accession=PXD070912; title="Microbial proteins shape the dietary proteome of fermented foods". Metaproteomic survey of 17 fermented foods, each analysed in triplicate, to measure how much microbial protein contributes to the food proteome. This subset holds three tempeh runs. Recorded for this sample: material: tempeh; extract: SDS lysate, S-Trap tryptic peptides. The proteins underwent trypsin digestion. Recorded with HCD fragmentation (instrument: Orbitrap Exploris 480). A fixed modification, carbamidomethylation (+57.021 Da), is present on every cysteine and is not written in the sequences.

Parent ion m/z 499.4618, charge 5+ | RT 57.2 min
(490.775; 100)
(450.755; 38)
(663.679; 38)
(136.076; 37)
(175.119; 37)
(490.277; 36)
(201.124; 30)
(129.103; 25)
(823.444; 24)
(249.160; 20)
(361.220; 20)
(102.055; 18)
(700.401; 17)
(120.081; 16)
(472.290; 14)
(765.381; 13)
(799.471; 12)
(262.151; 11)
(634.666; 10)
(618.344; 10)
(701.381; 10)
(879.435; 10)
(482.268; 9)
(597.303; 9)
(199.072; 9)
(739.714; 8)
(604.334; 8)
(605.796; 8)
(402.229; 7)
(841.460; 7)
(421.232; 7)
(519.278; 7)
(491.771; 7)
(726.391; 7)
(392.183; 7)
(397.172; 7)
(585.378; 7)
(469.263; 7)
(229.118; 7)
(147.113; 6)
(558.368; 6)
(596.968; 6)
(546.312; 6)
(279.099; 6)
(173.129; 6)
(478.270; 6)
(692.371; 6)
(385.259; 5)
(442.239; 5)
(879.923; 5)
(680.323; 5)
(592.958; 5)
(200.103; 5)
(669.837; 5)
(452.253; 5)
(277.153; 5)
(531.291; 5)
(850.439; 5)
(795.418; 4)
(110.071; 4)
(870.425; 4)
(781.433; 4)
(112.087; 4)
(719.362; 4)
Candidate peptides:
1) IYDISLEAHIKPAGHEDSGVVSR [secure]
Mods: none | Elemental formula: C109H173N31O36 | Error: +2.7 ppm | Intensity explained: 39% | Residues whose order the peaks leave open: I1-Y2, E7-I10, P12-A13, G14-H15, S18-V20
Peak annotations:
* 175.12 = y1
* 262.15 = y2
* 361.22 = y3
* 604.33 = y6
* 719.36 = y7
* 605.80 = y12(2+)
* 669.84 = y13(2+)
* 596.97 = y17(3+)
* 634.67 = y18(3+)
* 663.68 = y19(3+)
* 701.38 = y20(3+)
* 739.71 = y21(3+)
* 277.15 = b2
* 392.18 = b3
* 726.39 = b13(2+)
* 823.44 = b15(2+)
* 879.44 = b16-NH3(2+)
* 249.16 = a2
* 102.06 = E immonium
* 110.07 = H immonium
* 112.09 = R-NH3 immonium
* 136.08 = Y immonium
* 597.30 = y17(3+) iso1